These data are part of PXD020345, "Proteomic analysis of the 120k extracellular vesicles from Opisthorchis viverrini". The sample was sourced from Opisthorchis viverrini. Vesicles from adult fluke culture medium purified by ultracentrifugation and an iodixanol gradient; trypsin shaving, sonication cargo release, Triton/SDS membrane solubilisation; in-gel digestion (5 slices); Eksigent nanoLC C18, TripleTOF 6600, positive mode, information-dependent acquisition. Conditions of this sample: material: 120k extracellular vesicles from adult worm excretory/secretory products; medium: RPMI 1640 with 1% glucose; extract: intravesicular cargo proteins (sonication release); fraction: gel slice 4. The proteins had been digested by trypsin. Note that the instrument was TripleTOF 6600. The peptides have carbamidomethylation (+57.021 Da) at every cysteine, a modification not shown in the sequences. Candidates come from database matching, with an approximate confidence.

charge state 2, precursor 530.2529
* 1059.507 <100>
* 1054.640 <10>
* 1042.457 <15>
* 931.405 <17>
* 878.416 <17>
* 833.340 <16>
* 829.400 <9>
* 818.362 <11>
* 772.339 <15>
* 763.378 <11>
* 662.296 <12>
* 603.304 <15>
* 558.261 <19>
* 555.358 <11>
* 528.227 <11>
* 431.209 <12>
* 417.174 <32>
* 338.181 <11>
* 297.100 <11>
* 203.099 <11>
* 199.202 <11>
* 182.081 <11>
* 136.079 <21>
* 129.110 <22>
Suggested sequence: KLKDYDDY (90%)
PTMs: none; Molecular formula: C48H70N10O17; Calculated mass: 1058.4920 Da; Error: -0.7 ppm; Intensity explained: 18%; Backbone bonds with an ion: 3 of 7; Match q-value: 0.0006; Species: Opisthorchis viverrini; Residues whose order the peaks leave open: L2-D6
Marked peaks:
* 182.08 = y1+
* 297.10 = y2+
* 931.41 = y7+
* 763.38 = b6+
* 878.42 = b7+
* 431.21 = b7-NH3++